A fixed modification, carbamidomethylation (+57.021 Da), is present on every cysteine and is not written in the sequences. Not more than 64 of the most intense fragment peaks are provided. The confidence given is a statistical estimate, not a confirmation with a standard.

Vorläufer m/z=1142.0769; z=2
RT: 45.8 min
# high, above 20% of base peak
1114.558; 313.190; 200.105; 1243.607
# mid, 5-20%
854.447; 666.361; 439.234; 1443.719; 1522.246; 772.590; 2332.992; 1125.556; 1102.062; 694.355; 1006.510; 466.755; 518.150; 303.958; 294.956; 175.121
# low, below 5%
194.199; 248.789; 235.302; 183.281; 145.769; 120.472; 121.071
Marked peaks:
y_1	175.121
b_2	200.105
b_3	313.190
y_3	439.234
y_5	666.361
b_7-NH3	694.355
y_7	854.447
y_9	1114.558
y_10	1243.607
y_12	1443.719
Likeliest peptide: AQILGNNESIEPYTSNIYTR, probable, 90%
Molecular formula: C99H155N27O35
Precursor mass error: +9.4 ppm
Share of listed intensity explained: 73%
Source protein: Ribonucleoside-diphosphate reductase large subunit (RRM1, P23921)
Observed mass: 2282.139 Da

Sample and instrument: The sample under study is from Homo sapiens. Fragmented by HCD.